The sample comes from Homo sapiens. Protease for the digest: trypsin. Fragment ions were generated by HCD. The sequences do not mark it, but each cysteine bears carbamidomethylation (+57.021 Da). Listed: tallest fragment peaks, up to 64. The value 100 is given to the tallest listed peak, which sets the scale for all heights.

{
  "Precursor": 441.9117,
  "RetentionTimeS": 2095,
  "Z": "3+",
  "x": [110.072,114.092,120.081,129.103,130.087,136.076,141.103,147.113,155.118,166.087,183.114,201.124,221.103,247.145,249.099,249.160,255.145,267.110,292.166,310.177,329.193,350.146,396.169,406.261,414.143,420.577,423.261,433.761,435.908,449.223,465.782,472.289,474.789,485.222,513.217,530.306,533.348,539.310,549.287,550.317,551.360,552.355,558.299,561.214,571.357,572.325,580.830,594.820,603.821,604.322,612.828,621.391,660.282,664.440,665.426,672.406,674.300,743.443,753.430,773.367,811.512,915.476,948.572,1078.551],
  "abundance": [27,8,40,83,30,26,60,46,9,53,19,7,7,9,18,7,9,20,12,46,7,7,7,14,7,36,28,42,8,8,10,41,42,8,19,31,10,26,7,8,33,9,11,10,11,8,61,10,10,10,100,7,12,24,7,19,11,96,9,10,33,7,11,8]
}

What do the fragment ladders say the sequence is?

The precursor has m/z 441.9117 and charge 3+, which gives a neutral mass of 1322.713 Da.

Series: y; read from: C-terminus; start: water plus a proton (19.018):
y1 147.113: +128.095 = K
y2 310.177: +163.064 = Y
y3 423.261: +113.084 = L/I
y4 551.360: +128.099 = K
y5 664.440: +113.080 = L/I
y6 811.512: +147.072 = F
y7 948.572: +137.060 = H
From the end of the y ladder to the whole peptide (MH+): 375.15 = a stretch of undetermined residues

b ions, from the N-terminus, starting at a proton (1.007):
b? 513.217: +512.210 = a stretch of undetermined residues
b? 660.282: +147.065 = F
b? 773.367: +113.085 = L/I

What the steps support is <375.15>HFLKLYK; they leave the rest open. L stands for leucine or isoleucine, which have the same mass.

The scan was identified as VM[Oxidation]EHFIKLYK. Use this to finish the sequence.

VM[Oxidation]E weighs 375.146, for the gap of 375.15.
Calculated mass 1322.706 Da; observed 1322.713 Da.

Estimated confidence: 99%
Assignments:
m/z 612.828: y9²⁺
m/z 129.103: y1-H2O
m/z 580.830: y9-CH4SO²⁺
m/z 310.177: y2
m/z 147.113: y1
m/z 474.789: y7²⁺
m/z 120.081: immonium F
m/z 420.577: p-CH4SO³⁺
m/z 551.360: y4
m/z 811.512: y6
m/z 530.306: y8-H2O²⁺
m/z 130.087: y1-NH3
m/z 423.261: y3
m/z 110.072: immonium H
m/z 136.076: immonium Y
m/z 539.310: y8²⁺
m/z 664.440: y5
m/z 267.110: internal-EH
m/z 183.114: b2-CH4SO
m/z 513.217: b4
m/z 249.099: internal-EH-H2O
m/z 406.261: y6²⁺
m/z 660.282: b5
m/z 292.166: y2-H2O
m/z 948.572: y7
m/z 773.367: b6
m/z 604.322: y9-H2O²⁺ iso1
m/z 603.821: y9-H2O²⁺
m/z 533.348: y4-H2O
m/z 561.214: internal-M[Oxidation]EHF
m/z 485.222: a4
m/z 435.908: p-H2O³⁺
m/z 414.143: internal-M[Oxidation]EH